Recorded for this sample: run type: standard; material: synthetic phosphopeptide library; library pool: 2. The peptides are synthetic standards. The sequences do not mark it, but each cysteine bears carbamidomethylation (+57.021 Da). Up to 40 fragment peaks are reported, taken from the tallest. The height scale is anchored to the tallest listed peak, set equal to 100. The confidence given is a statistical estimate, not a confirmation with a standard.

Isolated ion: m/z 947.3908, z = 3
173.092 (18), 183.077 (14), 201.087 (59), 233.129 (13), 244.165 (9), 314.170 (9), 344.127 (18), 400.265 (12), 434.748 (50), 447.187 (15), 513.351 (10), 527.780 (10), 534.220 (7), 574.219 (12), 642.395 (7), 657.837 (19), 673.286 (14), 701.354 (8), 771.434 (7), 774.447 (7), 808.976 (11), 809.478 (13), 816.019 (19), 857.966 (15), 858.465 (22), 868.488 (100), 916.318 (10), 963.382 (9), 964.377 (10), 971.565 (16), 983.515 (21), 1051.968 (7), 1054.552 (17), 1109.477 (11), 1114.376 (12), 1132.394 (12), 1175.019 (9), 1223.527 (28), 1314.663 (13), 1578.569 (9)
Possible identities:
  EALPMDT[Phospho]EVY[Phospho]ESPYADPEEIRPK at M+1 - low
  EALPMDTEVY[Phospho]ES[Phospho]PYADPEEIRPK at M+1 - very low
  EALPMDT[Phospho]EVYES[Phospho]PYADPEEIRPK at M+1 - very low
The doubt is over which residue is modified.
Fragment assignments (first sequence):
- 173.09: a2+
- 183.08: b2-H2O+
- 201.09: b2+
- 244.17: y2+
- 314.17: b3+
- 344.13: internal PMD
- 400.27: y3+
- 434.75: y7++
- 447.19: internal PYAD
- 513.35: y4+
- 527.78: y9++
- 642.40: y5+
- 657.84: y11++
- 673.29: internal PYADPE
- 701.35: y12++
- 771.43: y6+
- 868.49: y7+
- 983.52: y8+
- 1054.55: y9+
- 1314.66: y11+